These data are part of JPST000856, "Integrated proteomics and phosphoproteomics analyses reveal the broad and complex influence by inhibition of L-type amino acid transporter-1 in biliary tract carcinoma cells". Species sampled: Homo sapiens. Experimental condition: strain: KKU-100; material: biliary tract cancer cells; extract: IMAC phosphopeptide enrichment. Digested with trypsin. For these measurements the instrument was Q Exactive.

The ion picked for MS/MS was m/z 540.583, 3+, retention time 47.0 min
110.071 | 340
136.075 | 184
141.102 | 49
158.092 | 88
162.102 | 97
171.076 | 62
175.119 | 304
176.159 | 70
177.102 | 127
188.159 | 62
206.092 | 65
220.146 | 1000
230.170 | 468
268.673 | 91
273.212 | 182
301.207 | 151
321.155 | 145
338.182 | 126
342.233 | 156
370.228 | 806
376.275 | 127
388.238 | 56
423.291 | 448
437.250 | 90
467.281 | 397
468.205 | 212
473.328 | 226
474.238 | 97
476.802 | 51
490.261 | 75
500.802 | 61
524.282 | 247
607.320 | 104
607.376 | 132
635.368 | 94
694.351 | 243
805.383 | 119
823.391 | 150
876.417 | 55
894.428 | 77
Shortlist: {"[TMT6plex]-AS[Phospho]PPAESM[Oxidation]SVYR": "high"}
Mods: a TMT 6/10/11-plex tag on the N-terminus, phosphorylation on S2 and oxidation on M8
Formula: C63[13C]4H108N16[15N]O25PS
Calculated monoisotopic mass: 1618.7265 Da
Explained intensity: 53%
Protein: Protein TANC2 (TANC2, Q9HCD6)
Measured neutral mass: 1618.727 Da
Peak identities: {"imm. Y": 136.075, "y1-NH3": 158.092, "y1": 175.119, "tag ion": 230.170, "a1": 273.212, "b1": 301.207, "y2-NH3": 321.155, "y2": 338.182, "b2-H3PO4": 370.228, "y3": 437.250, "b3-H3PO4": 467.281, "b2": 468.205, "y4": 524.282, "y5-CH4SO": 607.320, "b5-H3PO4": 635.368, "y6-CH4SO": 694.351, "y7-CH4SO": 823.391, "y8-CH4SO": 894.428}